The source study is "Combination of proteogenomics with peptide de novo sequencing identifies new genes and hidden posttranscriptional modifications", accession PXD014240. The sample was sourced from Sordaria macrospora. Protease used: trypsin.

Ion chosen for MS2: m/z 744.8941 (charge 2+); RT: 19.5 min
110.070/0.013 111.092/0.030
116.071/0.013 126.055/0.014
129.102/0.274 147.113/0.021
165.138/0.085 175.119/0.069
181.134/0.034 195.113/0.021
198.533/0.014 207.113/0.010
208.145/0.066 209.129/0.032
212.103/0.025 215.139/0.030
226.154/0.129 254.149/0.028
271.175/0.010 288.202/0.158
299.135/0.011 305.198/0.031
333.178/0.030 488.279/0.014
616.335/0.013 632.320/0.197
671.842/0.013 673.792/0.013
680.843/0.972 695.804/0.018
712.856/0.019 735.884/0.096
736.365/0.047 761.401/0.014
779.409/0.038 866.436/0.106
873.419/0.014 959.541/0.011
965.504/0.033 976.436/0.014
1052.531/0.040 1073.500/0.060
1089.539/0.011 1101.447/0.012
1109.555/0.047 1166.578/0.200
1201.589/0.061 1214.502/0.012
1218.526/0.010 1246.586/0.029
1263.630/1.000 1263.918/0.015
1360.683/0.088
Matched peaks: y1 +R 175.119 | y2 +I 288.202 | y4 +AE 488.279 | y5 +Q 616.335 | y6 +Y 779.409 | y7 +S 866.436 | y8 +V 965.504 | y9 +S 1052.531 | y10 +G 1109.555 | y11 +G 1166.578 | y12 +P 1263.630 | y12^2 632.320 | y13 +P 1360.683 | y13^2 680.843 | b2 +KP 226.154 | b12 1201.589 | y2-17 271.175 | y6-18 761.401 | y13-18^2 671.842 | b2-18 208.145 | b2-17 209.129 | b3-18 305.198 | p-18^2 735.884 | int. PP 195.113 | int. PGG 212.103 | int. PGGS 299.135
First choice: KPPGGSVSYQAEIR (99%)
Modifications: none
Precursor error: +0.3 ppm
Bonds covered: 12 of 13
Neutral mass: 1487.774 Da
Order taken from the database: A11-E12